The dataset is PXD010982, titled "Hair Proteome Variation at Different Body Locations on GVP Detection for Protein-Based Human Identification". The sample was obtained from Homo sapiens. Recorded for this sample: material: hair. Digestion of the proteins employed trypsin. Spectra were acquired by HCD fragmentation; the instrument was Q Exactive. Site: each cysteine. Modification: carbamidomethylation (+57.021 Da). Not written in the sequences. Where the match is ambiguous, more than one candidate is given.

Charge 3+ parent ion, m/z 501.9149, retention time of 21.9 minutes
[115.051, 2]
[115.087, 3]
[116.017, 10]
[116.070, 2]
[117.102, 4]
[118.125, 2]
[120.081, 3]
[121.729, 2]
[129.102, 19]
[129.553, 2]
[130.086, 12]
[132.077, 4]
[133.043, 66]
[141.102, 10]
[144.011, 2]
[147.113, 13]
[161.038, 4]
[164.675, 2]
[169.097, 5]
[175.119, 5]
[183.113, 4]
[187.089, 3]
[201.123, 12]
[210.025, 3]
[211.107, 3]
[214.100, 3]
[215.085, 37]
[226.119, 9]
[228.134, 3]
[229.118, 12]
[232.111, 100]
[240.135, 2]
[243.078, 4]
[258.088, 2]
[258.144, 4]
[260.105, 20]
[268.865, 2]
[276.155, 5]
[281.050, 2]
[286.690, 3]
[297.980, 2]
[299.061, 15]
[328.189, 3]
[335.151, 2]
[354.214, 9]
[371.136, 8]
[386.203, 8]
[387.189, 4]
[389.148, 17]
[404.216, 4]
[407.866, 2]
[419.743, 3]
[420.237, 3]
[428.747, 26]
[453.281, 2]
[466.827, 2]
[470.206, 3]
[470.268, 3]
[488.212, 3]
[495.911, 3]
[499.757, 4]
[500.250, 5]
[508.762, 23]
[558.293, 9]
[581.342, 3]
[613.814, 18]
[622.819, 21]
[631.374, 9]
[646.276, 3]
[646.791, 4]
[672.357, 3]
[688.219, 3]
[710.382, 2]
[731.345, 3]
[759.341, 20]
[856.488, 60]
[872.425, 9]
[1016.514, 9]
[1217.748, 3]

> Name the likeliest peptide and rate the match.
CVEVCPQKVQEK
Confidence: confident

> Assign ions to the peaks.
y1-H2O	129.102
y1-NH3	130.086
a1	133.043
y1	147.113
VE-CO internal	201.123
VE-H2O internal	211.107
PQ internal	226.119
VQ internal	228.134
VE internal	229.118
a2	232.111
CP internal	258.088
y2-H2O	258.144
b2	260.105
y2	276.155
PQK internal	354.214
b3-H2O	371.136
y3-H2O	386.203
y3-NH3	387.189
b3	389.148
y3	404.216
y7-H2O++	419.743
y7-NH3++	420.237
y7++	428.747
PQKV internal	453.281
b4-H2O	470.206
b4	488.212
prec-H2O+++	495.911
y8-H2O++	499.757
y8-NH3++	500.250
y8++	508.762
y9++	558.293
PQKVQ internal	581.342
y10-H2O++	613.814
y10++	622.819
y5	631.374
y11++	672.357
PQKVQE internal	710.382
y7	856.488
y8	1016.514

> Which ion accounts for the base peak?
At m/z 232.111: a2, corresponding to the first 2 residues (CV), charge 1+, minus CO.

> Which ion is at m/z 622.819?
The ion y10++ gives the peak at m/z 622.819; it corresponds to the last 10 residues (EVCPQKVQEK), charge 2+.